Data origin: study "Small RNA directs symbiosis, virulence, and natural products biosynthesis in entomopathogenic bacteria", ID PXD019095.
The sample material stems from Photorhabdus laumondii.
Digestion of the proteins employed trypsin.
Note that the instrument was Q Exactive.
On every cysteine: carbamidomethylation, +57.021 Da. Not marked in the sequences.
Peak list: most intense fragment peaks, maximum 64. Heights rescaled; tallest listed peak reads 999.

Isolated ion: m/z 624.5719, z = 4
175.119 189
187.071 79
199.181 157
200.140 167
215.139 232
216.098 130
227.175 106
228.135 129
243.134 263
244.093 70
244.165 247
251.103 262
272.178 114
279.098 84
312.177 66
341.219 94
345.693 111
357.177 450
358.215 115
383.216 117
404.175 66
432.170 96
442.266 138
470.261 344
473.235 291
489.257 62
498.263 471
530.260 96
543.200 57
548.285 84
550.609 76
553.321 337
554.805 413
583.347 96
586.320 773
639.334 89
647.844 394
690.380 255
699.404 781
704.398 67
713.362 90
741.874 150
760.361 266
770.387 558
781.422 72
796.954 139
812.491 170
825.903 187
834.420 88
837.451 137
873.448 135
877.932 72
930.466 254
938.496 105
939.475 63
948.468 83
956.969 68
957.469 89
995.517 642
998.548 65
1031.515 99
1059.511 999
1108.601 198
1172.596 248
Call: IENLIGTSQGGMWIGTFHGLAHR
Estimated confidence: 99%
Molecular formula: C111H171N33O31S; Monoisotopic mass: 2494.2539 Da; Mass error: +1.8 ppm; Backbone bonds with an ion: 19 of 22; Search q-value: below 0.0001; Protein match: DNA helicase II (uvrD, A0A6L9JIE3); Residues: 77-99; Taxon: Photorhabdus laumondii; Measured neutral mass: 2494.258 Da; Order not fixed by the main ion series: I1-E2, G6-T7, G19-L20
Fragment annotation:
m/z 175.119: y_1
m/z 199.181: internal LI-CO
m/z 200.140: internal NL-CO
m/z 215.139: a_2
m/z 216.098: internal SQ
m/z 227.175: internal LI
m/z 228.135: internal NL
m/z 243.134: b_2
m/z 244.093: internal EN
m/z 312.177: y_2
m/z 341.219: internal NLI
m/z 345.693: y_6++
m/z 357.177: b_3
m/z 383.216: y_3
m/z 432.170: internal GGMW
m/z 442.266: a_4
m/z 470.261: b_4
m/z 489.257: y_9-H2O++
m/z 498.263: y_9++
m/z 553.321: y_5
m/z 554.805: y_10++
m/z 583.347: b_5
m/z 639.334: y_11-NH3++
m/z 647.844: y_11++
m/z 690.380: y_6
m/z 713.362: y_12++
m/z 741.874: y_13++
m/z 770.387: y_14++
m/z 825.903: y_15-NH3++
m/z 834.420: y_15++
m/z 837.451: y_7
m/z 877.932: y_16++
m/z 938.496: y_8
m/z 939.475: b_9-NH3
m/z 956.969: y_18++
m/z 957.469: y_18++ 13C
m/z 995.517: y_9
m/z 1108.601: y_10
Apparently also in the isolation window: DYLRPDIGEILIDNPK, 3+, precursor 624.34. Ions: y_2 244.165, b_2 279.098, y_3 358.215, y_4 473.235, b_4 548.285, y_5 586.320, y_6 699.404, b_6 760.361, y_7 812.491, b_7 873.448, b_8 930.466, y_9 998.548, b_9 1059.511, b_10 1172.596